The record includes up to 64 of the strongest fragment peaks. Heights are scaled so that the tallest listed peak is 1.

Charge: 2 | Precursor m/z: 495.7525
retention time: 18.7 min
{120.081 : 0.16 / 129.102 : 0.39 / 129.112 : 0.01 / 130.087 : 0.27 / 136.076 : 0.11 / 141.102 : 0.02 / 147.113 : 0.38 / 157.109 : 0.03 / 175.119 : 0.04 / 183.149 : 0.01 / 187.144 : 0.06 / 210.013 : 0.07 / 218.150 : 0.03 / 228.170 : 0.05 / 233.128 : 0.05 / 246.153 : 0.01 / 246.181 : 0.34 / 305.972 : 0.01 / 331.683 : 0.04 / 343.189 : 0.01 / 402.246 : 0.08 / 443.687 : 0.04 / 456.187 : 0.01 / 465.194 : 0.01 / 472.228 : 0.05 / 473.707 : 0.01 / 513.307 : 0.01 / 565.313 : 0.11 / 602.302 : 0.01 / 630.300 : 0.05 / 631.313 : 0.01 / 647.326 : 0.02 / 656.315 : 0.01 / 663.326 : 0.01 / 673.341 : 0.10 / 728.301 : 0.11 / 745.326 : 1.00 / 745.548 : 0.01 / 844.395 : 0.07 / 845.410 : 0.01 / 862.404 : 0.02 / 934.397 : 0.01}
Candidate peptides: {"RWESADVK": "99%"}
Elemental formula: C43H67N13O14; Theoretical neutral mass: 989.4930 Da; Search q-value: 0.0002; Taxon: Clostridioides difficile
Peak annotations:
745.326  b6
129.102  y1-H2O
147.113  y1
246.181  y2
130.087  y1-NH3
728.301  b6-NH3
844.395  b7
630.300  b5
228.170  y2-H2O
472.228  b3
602.302  a5
129.112  a1
343.189  b2

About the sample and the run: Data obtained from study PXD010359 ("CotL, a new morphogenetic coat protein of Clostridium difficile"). The sample was obtained from Clostridioides difficile 630. Conditions of this sample: strain: 630; material: spores; extract: total spore proteins, urea 8 M. Digest: trypsin. Instrument: Q Exactive HF (fragmentation by HCD).